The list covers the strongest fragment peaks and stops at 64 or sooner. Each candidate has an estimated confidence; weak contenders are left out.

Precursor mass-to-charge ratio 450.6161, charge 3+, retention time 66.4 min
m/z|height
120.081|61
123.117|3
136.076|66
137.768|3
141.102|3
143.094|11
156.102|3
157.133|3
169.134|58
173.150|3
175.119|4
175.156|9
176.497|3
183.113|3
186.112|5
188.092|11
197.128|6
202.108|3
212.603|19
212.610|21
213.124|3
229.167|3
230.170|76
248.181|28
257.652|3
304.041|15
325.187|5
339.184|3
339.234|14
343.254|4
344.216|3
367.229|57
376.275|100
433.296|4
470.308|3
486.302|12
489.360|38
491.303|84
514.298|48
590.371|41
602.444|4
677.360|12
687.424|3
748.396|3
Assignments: 376.28 is y1; 489.36 is y2; 602.44 is y3; 367.23 is b1; 514.30 is b2; 257.65 is b2^2; 677.36 is b3; 339.18 is b3^2; 748.40 is b4; 339.23 is a1; 486.30 is a2; 120.08 is Imm-F; 136.08 is Imm-Y; 230.17 is tag ion
Suggested sequence: [TMT6plex]-HFYALLK[TMT6plex] 99%
Calculated mass: 1348.8273 Da
Error: -0.6 ppm
Explained intensity: 58%
Backbone bonds with an ion: 6 of 6
From protein: 2-oxoadipate dehydrogenase complex component E1 (Dhtkd1, A2ATU0)

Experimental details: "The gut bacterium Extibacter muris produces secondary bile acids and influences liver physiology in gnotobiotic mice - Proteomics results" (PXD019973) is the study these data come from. Species of origin: Mus musculus. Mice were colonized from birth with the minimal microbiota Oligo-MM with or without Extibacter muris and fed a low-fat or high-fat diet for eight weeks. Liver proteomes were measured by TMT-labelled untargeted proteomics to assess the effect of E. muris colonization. Conditions of this sample: material: liver. The protease here was trypsin. The mass spectrometer was Q Exactive HF.